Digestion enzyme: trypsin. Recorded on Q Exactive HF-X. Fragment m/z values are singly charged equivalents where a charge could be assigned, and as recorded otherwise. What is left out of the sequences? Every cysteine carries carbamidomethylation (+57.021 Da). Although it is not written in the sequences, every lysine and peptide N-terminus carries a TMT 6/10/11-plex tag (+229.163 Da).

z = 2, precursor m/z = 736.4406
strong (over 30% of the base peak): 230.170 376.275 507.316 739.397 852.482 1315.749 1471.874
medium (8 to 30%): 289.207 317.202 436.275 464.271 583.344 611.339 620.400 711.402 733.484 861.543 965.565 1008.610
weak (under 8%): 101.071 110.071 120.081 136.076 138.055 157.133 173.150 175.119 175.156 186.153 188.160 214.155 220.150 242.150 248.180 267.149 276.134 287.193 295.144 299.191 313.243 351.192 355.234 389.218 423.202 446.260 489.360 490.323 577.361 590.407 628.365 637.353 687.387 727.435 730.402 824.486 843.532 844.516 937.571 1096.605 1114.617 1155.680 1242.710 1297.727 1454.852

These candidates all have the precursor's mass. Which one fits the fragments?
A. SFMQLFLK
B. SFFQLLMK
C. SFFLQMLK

Answer: B

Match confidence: confident, 99%
Fragment annotation: 101.071 = immonium Q, 120.081 = immonium F, 214.155 = internal QL-28, 230.170 = intact tag, 242.150 = internal QL, 267.149 = internal FF-28, 276.134 = internal FQ, 289.207 = a1, 295.144 = internal FF, 317.202 = b1, 355.234 = internal QLL, 376.275 = y1, 389.218 = internal FQL, 423.202 = internal FFQ, 436.275 = a2, 446.260 = b2-18, 464.271 = b2, 507.316 = y2, 583.344 = a3, 611.339 = b3, 620.400 = y3, 711.402 = a4, 727.435 = precursor-18^2, 733.484 = y4, 739.397 = b4, 824.486 = a5, 844.516 = y5-17, 852.482 = b5, 861.543 = y5, 937.571 = a6, 965.565 = b6, 1008.610 = y6, 1096.605 = b7, 1155.680 = y7, 1471.874 = precursor